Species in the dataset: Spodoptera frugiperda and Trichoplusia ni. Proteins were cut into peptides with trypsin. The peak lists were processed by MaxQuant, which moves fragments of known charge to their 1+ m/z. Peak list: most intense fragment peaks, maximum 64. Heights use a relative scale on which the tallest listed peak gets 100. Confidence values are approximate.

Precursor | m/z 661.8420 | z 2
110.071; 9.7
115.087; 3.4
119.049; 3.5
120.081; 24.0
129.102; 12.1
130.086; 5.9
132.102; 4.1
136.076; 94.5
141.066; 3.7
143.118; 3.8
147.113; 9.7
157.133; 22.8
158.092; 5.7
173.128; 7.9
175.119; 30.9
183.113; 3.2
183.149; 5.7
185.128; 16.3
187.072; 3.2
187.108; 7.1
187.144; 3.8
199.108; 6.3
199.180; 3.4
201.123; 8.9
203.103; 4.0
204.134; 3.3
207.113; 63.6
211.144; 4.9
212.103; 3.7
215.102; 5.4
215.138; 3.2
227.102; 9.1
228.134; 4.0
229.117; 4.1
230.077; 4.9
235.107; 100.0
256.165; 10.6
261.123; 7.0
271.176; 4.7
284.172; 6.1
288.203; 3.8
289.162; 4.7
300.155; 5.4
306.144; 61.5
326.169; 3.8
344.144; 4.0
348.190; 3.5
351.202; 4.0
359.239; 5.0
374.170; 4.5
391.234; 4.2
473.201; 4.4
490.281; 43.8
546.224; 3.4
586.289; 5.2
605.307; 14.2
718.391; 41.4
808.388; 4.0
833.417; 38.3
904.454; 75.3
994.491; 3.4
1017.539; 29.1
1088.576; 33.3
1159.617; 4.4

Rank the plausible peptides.
YAALADLDMALR
Confidence: very strong, 99%

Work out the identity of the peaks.
175.119 (y1+), 288.203 (y2+), 359.239 (y3+), 490.281 (y4+), 605.307 (y5+), 904.454 (y8+), 1017.539 (y9+), 1088.576 (y10+), 1159.617 (y11+), 235.107 (b2+), 306.144 (b3+), 158.092 (y1-NH3+), 271.176 (y2-NH3+), 207.113 (a2+), 157.133 (internal AL-CO), 185.128 (internal AL), 187.072 (internal AD), 201.123 (internal DL-CO), 229.117 (internal DL), 256.165 (internal AAL), 300.155 (internal LAD), 344.144 (internal DLD), 136.076 (immonium Y)

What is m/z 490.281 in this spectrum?
Ion: y4+. m/z: 490.281. Corresponds to the last 4 residues (MALR), charge 1+.

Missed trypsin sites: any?
No site was missed.

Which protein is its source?
SFRICE_000320 (SFRICE_000320, A0A2H1VJF1, Spodoptera frugiperda), residues 889 to 900 (not unique: other genes encoding it, 1).